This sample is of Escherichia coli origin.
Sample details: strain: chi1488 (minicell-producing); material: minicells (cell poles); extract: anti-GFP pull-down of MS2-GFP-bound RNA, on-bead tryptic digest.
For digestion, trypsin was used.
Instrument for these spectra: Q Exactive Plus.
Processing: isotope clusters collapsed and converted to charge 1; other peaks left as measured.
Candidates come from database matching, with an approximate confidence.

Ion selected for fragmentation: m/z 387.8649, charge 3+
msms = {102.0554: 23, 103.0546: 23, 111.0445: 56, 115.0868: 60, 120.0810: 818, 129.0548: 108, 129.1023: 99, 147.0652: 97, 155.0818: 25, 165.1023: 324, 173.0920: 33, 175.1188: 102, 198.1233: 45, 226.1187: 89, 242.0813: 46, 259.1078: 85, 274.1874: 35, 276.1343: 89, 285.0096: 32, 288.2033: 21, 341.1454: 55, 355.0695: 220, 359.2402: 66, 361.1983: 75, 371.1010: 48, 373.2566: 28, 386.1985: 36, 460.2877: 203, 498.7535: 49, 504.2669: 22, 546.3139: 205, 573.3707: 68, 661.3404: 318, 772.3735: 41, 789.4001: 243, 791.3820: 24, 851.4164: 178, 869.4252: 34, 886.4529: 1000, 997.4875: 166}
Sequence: FQPQDGKWR
Chance of being right: 0.99
Mods: none | Precursor error: +0.2 ppm | Explained intensity: 65% | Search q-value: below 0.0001 | Source protein: NADH-quinone oxidoreductase subunit G (nuoG, Q8XCX2) | Protein's organism: Escherichia coli | Precursor neutral mass: 1160.573 Da | Stretches of unproven order: F1-Q2, G6-K7
Annotated peaks: 120.0810 -> F immonium; 175.1188 -> y1; 198.1233 -> internal-QP-CO; 226.1187 -> internal-QP; 259.1078 -> b2-NH3; 276.1343 -> b2; 341.1454 -> internal-PQD; 361.1983 -> y2; 386.1985 -> y6-H2O++; 498.7535 -> y8-H2O++; 546.3139 -> y4; 661.3404 -> y5; 772.3735 -> y6-NH3; 789.4001 -> y6; 869.4252 -> y7-NH3; 886.4529 -> y7; 997.4875 -> y8-NH3